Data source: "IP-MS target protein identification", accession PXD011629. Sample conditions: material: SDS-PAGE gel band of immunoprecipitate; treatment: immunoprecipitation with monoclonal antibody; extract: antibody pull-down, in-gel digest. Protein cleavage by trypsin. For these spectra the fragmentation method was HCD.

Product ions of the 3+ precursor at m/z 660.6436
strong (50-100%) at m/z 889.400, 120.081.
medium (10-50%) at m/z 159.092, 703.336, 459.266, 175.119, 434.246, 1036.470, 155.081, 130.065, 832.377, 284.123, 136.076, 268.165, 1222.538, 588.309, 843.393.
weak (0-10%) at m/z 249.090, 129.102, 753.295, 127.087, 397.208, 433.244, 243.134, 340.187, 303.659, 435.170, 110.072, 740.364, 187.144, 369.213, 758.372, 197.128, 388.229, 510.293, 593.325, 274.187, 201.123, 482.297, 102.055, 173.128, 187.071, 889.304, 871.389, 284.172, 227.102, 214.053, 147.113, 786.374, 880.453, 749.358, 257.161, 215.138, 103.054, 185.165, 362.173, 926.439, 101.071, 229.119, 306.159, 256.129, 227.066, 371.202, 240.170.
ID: GPELLTM(ox)WFGES(fo)EANVR
Confidence in the match: 0.90
Modifications: oxidation on M7 and formylation on S12
Chemical formula: C87H130N22O29S
Share of listed intensity explained: 76%
Observed mass: 1978.909 Da
Annotation: imm E 102.06 | imm F 120.08 | a2 127.09 | b2 155.08 | imm W 159.09 | y1 175.12 | internal-GE 187.07 | internal-LT-CO 187.14 | internal-LT-H2O 197.13 | internal-LT 215.14 | internal-PE 227.10 | internal-EL 243.13 | internal-TM(ox) 249.09 | a3 256.13 | y2-NH3 257.16 | y2 274.19 | b3 284.12 | internal-PEL 340.19 | internal-LTM(ox) 362.17 | a4 369.21 | y3-NH3 371.20 | y3 388.23 | b4 397.21 | internal-TM(ox)W 435.17 | y4 459.27 | a5 482.30 | b5 510.29 | y5 588.31 | b6-H2O 593.33 | y6 703.34 | b7-H2O 740.36 | b7 758.37 | y7 832.38 | y8-H2O 871.39 | b8-CH4SO 880.45 | y8 889.40 | b8-H2O 926.44 | y9 1036.47 | y10 1222.54